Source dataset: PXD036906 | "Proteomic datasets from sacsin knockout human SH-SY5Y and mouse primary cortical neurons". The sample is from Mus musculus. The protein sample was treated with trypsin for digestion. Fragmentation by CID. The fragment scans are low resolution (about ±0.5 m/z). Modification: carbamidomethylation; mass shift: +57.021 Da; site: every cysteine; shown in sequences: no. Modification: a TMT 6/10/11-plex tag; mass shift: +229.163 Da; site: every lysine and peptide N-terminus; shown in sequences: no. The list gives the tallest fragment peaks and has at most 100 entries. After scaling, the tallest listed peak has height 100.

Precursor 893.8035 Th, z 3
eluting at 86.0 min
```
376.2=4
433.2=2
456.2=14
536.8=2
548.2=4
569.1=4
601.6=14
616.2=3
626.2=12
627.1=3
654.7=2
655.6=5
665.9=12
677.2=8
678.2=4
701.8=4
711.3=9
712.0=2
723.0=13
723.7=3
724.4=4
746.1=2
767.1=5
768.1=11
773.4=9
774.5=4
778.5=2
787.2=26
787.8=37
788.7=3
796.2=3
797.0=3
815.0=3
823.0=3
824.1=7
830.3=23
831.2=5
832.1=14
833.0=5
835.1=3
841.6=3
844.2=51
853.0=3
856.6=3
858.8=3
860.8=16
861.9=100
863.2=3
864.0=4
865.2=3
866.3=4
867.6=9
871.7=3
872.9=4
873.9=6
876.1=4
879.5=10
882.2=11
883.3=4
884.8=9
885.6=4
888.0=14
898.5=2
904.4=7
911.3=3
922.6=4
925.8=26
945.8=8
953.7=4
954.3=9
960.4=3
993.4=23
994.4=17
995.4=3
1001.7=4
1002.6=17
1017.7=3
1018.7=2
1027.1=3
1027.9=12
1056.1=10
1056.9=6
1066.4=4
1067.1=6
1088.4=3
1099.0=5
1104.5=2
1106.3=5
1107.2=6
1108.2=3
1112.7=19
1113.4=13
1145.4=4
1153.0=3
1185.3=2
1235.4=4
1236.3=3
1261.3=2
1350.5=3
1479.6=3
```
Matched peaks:
y4	456.2
y5 +L	569.1
y6 +G	626.2
y7 +F	773.4
y8 +G	830.3
y9 +Y	993.4
y11 +EI	1235.4
y15²⁺	860.8
b3 +TRE	616.2
b8²⁺	601.6
b9²⁺ +E	665.9
b10²⁺ +N	723.0
b11²⁺ +E	787.8
b12²⁺ +I	844.2
b13²⁺ +Y	925.8
b14²⁺ +G	954.3
b15²⁺ +F	1027.9
b16²⁺ +G	1056.1
b17²⁺ +L	1112.7
p-H2O³⁺	888.0
y6+i	627.1
y7+i	774.5
y8+i	831.2
y9+i	994.4
y11+i	1236.3
Likeliest peptide: TREPFVLEENEIYGFGLPSPR
Match confidence: 0.99
Mass error: -0.8 ppm
Matched intensity: 43%
Backbone bonds with an ion: 12 of 20
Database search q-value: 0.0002
Protein match: Vacuolar protein sorting 13D (Vps13d, B1ART2)
Measured neutral mass: 2678.389 Da
Residues the ladder does not order: T1-E3, P4-V6, L7-E8, P18-R21